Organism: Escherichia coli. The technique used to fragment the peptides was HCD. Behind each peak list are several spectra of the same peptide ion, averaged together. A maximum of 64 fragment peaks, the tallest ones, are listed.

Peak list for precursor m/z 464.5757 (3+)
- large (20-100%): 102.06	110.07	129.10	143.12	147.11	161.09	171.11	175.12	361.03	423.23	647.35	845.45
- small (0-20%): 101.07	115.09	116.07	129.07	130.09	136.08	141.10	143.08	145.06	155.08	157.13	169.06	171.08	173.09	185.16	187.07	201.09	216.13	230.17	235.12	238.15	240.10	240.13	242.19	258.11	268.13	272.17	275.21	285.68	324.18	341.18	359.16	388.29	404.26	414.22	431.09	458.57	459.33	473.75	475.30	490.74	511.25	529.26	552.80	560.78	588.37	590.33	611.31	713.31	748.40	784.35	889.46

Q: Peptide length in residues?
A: 14 residues.

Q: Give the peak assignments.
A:
175.12  y1
404.26  y3
475.30  y4
238.15  y4^2
590.33  y5
647.35  y6
324.18  y6^2
748.40  y7
845.45  y8
423.23  y8^2
473.75  y9^2
560.78  y11^2
611.31  y12^2
171.11  b2
414.22  y8-H2O^2
341.18  b4-H2O
529.26  b6-H2O
143.12  a2
458.57  precursor-H2O^3
155.08  internal-AT-H2O
173.09  internal-AT
187.07  internal-DA

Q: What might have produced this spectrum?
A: GLTSSTPTGDATKR, probability 99%

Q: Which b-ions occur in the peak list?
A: b2.